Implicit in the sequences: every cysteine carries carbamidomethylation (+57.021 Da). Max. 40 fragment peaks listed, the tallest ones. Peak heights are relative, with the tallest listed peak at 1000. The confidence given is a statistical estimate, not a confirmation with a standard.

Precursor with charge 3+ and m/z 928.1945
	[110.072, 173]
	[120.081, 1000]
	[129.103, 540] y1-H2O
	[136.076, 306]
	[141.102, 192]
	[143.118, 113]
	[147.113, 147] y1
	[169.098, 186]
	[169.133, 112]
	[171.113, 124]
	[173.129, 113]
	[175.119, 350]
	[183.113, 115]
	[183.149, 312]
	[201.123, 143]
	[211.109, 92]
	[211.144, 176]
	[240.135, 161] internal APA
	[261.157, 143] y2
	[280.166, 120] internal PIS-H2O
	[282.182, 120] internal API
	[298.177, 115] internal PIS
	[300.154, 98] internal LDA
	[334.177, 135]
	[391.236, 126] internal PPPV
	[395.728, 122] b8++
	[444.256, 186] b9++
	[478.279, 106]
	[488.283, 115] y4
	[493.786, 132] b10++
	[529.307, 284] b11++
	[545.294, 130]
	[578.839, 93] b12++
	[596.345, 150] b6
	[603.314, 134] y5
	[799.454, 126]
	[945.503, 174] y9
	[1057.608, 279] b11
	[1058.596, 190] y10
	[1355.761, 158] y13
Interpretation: KLDAPAPPPVAVVTAPISLSAAIDVQNK (confidence 90%)
Modifications: none
Formula: C126H212N32O38
Theoretical neutral mass: 2781.5640 Da
Mass error: -0.8 ppm
Matched intensity: 47%
Backbone bonds with an ion: 13 of 27
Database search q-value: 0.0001
Protein: Pyruvate dehydrogenase X component (NCU00050, Q7RWS2)
Taxon: Neurospora crassa
Precursor neutral mass: 2781.562 Da
Residues the ladder does not order: K1-A6, V13-A15, P16-S18, S20-I23, V25-Q26

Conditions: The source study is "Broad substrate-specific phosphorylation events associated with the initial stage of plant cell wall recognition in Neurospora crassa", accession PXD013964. Taxon: Neurospora crassa. Digest: trypsin. Note that the instrument was Q Exactive.